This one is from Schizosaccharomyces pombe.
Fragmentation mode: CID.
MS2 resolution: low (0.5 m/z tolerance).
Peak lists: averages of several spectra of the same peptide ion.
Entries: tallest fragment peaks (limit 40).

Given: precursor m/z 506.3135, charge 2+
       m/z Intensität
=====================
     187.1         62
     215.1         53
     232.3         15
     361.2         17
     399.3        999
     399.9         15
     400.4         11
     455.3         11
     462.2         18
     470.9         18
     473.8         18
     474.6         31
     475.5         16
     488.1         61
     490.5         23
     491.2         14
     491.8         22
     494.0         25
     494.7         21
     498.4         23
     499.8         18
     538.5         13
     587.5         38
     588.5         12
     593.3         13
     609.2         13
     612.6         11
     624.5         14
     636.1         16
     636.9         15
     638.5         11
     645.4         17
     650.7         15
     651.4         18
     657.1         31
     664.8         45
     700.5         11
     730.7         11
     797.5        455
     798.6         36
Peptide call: TIPLLLEGR [99%]
Mods: none
Formula: C46H82N12O13
Cleavages seen: 2 of 8
From protein: ATP-dependent RNA helicase dbp10 (dbp10, Q09719)
Position in protein: 99-107
Residues whose order the peaks leave open: T1-I2, P3-L4, L5-R9
Peak labels: 587.5 = y5 | 797.5 = y7 +PL | 399.3 = y7^2 | 187.1 = a2 | 588.5 = y5 isotope | 798.6 = y7 isotope